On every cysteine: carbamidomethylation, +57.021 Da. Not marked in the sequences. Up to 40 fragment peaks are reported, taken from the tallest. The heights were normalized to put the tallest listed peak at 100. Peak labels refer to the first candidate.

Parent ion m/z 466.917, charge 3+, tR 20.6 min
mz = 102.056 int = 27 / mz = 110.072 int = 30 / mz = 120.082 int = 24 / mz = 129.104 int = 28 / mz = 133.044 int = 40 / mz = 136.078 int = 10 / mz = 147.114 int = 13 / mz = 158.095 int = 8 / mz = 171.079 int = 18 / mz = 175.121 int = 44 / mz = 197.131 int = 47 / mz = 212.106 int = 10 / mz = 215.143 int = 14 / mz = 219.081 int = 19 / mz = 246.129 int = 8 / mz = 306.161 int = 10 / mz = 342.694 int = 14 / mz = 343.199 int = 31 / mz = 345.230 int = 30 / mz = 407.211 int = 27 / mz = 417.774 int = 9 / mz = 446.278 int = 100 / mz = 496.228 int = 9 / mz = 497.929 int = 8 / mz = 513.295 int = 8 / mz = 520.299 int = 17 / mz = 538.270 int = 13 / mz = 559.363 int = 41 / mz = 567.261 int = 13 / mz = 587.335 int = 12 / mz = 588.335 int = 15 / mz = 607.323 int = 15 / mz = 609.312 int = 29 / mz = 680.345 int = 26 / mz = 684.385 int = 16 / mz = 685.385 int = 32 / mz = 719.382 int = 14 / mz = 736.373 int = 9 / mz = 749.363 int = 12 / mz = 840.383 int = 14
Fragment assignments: y1 +R 175.12; y3 +GL 345.23; y4 +T 446.28; y5 +I 559.36; b5 538.27; b6 +A 609.31; b7 +A 680.35; b8 +C 840.38; y1-NH3 158.10; imm E 102.06; imm H 110.07; imm C(cam) 133.04
Leading candidate: ISHEAAACITGLR (confident, 99%)
Modified residues: only the fixed ones; Matched intensity: 47%; Bond coverage: 7 of 12; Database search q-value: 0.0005; From protein: ATP-dependent RNA helicase A (DHX9, Q08211); Measured neutral mass: 1397.729 Da; Order not shown by the fragments: I1-A5, G11-L12

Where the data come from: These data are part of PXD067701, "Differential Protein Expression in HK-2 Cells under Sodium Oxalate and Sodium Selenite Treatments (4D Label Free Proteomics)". The sample is from Homo sapiens. Urea lysis, FASP trypsin digestion; nanoLC (EASY nLC 1200, 30 cm C18, 150 min gradient) on Q Exactive HF-X, data-dependent acquisition, HCD top 60. Conditions of this sample: strain: HK-2; material: cells. Enzymatic digestion was performed using trypsin. Precursor fragmentation: HCD.